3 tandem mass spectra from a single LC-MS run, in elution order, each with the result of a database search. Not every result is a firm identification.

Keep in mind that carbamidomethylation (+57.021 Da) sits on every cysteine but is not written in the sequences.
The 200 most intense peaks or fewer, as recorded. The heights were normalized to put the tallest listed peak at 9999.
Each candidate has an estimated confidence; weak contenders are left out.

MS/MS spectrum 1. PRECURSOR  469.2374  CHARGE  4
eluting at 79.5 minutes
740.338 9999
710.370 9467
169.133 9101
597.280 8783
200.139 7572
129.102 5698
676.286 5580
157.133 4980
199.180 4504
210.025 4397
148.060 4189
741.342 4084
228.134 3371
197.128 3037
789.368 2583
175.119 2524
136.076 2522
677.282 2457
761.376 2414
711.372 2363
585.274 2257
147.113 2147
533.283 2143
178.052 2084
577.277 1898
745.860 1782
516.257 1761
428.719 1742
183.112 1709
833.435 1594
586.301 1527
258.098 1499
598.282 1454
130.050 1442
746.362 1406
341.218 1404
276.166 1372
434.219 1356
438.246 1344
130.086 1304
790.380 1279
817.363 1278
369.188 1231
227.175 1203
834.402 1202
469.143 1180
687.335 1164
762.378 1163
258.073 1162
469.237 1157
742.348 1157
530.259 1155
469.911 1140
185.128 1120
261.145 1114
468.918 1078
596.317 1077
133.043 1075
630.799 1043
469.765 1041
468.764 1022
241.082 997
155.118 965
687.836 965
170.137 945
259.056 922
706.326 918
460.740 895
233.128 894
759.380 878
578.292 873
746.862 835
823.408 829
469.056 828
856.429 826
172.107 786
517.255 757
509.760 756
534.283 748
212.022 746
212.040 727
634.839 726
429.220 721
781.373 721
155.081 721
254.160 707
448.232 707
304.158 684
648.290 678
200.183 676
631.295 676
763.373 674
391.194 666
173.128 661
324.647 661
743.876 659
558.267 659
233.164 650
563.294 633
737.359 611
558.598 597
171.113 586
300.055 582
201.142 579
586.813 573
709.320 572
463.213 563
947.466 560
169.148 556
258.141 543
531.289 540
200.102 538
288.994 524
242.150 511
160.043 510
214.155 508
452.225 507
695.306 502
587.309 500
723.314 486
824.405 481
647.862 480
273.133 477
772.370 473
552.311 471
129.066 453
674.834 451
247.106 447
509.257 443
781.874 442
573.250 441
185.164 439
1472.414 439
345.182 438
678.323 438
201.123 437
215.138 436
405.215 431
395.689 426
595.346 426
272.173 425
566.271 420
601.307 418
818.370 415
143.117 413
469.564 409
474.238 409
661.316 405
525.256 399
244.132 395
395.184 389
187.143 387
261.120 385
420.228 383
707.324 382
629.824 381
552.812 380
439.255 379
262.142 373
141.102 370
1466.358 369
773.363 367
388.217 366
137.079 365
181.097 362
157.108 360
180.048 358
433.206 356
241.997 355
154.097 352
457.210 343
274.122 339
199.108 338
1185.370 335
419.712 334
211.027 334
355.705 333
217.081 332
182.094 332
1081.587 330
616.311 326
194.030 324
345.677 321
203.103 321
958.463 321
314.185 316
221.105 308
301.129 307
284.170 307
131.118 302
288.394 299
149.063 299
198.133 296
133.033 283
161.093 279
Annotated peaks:
ion	m/z
y(1) +K	147.113
y(2) +H	284.170
y(4) +PG	438.246
y(6) +GT	596.317
y(7) +Y	759.380
y(8) +P	856.429
y(8)²⁺	428.719
y(13)²⁺	745.860
y(14)²⁺ +A	781.373
y(14)⁴⁺	391.194
b(2) +AL	185.128
b(9)²⁺	509.760
y(1)-H2O	129.102
y(1)-NH3	130.086
y(5)-H2O²⁺	261.145
y(8)-H2O²⁺	419.712
y(14)-H2O²⁺	772.370
b(6)-H2O	578.292
a(2)	157.133
prec⁴⁺	469.237
imm. Y	136.076
imm. Y iso1	137.079
y(8)²⁺ iso1	429.220
y(13)²⁺ iso1	746.362
y(13)²⁺ iso2	746.862
y(14)²⁺ iso1	781.874
Peptide: ALQAPDREHPYGTPGHK (prob. 0.90)

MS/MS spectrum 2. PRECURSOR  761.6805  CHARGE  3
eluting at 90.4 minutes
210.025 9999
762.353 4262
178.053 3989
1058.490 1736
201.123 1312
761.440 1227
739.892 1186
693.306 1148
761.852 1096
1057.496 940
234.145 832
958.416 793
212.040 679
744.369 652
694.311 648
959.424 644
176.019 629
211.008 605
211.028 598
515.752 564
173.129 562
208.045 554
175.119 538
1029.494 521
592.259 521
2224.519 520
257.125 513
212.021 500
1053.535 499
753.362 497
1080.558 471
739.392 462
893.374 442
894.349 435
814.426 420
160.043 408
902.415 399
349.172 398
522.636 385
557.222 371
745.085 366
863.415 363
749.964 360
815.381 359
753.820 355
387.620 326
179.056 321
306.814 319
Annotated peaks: nothing assigned
Peptide: no peptide assigned

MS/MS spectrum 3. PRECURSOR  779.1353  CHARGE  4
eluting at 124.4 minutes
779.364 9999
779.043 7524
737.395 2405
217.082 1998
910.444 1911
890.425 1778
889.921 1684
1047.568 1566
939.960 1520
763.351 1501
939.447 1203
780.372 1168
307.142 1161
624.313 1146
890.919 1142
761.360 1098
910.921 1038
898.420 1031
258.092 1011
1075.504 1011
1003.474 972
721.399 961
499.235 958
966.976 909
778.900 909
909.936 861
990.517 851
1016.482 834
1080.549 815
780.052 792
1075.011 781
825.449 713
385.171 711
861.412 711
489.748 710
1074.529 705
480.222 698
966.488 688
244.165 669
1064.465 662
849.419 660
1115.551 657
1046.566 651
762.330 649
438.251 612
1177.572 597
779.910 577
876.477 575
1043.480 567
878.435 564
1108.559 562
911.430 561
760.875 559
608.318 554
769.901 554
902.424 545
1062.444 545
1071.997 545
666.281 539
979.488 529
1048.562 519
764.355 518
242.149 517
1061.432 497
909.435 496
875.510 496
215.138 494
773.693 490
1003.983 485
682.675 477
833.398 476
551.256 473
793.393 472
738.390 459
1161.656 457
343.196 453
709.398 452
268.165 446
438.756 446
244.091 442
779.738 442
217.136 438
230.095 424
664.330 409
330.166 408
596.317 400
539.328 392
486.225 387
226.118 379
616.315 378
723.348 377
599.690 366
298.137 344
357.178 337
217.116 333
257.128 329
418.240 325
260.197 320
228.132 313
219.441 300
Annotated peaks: nothing assigned
Peptide: unassigned

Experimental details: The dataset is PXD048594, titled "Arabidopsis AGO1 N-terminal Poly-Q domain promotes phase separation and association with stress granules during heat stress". The sample was prepared from Arabidopsis thaliana. Sample details: material: seedlings, GFP immunoprecipitate. Digestion was done with trypsin. Data were collected on Q Exactive Plus.